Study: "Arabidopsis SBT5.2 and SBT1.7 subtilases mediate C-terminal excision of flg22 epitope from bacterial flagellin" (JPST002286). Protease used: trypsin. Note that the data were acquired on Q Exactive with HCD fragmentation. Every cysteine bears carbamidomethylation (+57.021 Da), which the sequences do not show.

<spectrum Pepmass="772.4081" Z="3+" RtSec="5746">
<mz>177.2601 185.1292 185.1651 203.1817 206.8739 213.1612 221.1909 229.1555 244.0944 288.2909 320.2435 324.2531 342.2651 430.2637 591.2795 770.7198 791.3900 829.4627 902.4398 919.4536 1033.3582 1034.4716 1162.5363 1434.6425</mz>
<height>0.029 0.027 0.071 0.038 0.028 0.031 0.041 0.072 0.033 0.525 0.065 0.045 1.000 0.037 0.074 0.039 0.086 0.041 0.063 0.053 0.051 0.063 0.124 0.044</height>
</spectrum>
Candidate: LAATADVSVLVIGADQSIEAESR - 0.90
Elemental formula: C98H167N27O37 | Share of listed intensity explained: 16% | Observed mass: 2314.202 Da
Fragment annotation: 591.2795 [y5] | 791.3900 [y7] | 919.4536 [y8] | 1034.4716 [y9] | 1162.5363 [y11] | 185.1292 [b2]